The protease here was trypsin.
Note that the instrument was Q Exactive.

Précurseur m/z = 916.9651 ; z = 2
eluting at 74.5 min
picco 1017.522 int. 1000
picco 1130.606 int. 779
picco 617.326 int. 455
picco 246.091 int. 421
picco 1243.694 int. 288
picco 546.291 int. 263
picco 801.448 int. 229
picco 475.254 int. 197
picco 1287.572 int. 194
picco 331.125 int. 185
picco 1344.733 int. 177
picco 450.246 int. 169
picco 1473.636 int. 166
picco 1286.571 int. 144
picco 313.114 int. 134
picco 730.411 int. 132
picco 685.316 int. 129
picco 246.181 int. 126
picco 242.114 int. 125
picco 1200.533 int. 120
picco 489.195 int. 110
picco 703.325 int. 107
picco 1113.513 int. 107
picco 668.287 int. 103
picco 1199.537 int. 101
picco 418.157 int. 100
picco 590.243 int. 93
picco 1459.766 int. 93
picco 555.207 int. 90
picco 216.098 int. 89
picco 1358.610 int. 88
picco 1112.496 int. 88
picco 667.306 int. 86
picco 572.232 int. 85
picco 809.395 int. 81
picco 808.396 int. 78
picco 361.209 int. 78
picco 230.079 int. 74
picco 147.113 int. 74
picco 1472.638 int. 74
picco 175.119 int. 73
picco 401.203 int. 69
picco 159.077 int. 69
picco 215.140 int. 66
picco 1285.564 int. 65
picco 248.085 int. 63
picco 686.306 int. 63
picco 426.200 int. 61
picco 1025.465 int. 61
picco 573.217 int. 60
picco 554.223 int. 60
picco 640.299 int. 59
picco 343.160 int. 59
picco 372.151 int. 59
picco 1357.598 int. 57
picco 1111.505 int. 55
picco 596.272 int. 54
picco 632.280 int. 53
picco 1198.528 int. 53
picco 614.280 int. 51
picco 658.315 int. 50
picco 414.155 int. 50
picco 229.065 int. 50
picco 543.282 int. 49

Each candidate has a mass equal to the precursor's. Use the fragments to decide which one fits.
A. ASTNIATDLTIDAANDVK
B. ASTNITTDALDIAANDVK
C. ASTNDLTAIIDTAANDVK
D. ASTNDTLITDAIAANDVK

D: ASTNDTLITDAIAANDVK. Matches (b and y ions) = 8 for A, 9 for B, 12 for C and 17 for D.

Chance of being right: 0.99
Assignments: 147.113: y1, 159.077: b2, 215.140: TL internal, 216.098: TN internal, 230.079: ND internal, 242.114: b3-H2O, 246.181: y2, 313.114: TND-H2O internal, 331.125: TND internal, 361.209: y3, 372.151: AAND internal, 401.203: ITDA internal, 418.157: STND internal, 475.254: y4, 489.195: b5, 546.291: y5, 572.232: b6-H2O, 573.217: b6-NH3, 590.243: b6, 617.326: y6, 685.316: b7-H2O, 686.306: b7-NH3, 703.325: b7, 730.411: y7, 801.448: y8, 1017.522: y10, 1130.606: y11, 1243.694: y12, 1344.733: y13, 1459.766: y14
Looks chimeric with: MNIDASSSTDSGVDFGAR/2 at m/z 915.40, with 175.119: y1, 246.091: b2, 450.246: y4, 808.396: y8, 1111.505: y11, 1198.528: y12, 1285.564: y13